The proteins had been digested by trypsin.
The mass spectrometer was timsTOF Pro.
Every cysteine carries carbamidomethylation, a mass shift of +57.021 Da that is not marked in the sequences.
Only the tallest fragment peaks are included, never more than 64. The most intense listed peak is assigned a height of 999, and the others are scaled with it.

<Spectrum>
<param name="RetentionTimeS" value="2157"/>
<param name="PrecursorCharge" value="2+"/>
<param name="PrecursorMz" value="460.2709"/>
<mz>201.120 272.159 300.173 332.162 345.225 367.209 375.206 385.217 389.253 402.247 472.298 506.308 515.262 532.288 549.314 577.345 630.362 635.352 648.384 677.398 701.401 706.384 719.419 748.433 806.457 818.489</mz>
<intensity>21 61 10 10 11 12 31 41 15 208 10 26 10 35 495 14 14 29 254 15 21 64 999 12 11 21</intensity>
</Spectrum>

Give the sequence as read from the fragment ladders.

The precursor is at m/z 460.2709, its charge is 2+, and its neutral mass is 918.527 Da.

y ions: C-terminus first, starting mass water plus a proton (19.018):
y? 345.225: +326.207 = a gap that this step does not resolve
y? 402.247: +57.022 = G
y? 549.314: +147.067 = F
y? 648.384: +99.070 = V
y? 719.419: +71.035 = A
y? 818.489: +99.070 = V
MH+ minus the last y ion: 101.05 = T

b series | from N-terminus | start H+ (1.007):
b2 201.120: +200.113 = a gap (could be L/I + S, or T + V, in either order)
b3 272.159: +71.039 = A

Partial sequence: TVAVFG(326.207 Da).

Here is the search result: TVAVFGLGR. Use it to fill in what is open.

LGR accounts for the 326.207 gap (calc. 326.207).
Its calculated mass is 918.529 Da, and the precursor gives 918.527.

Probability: 0.99
Peak annotations: 719.419 y7, 549.314 y5, 648.384 y6, 402.247 y4, 272.159 b3, 385.217 y4-NH3, 532.288 y5-NH3, 375.206 int(AVFG), 201.120 b2, 818.489 y8, 345.225 y3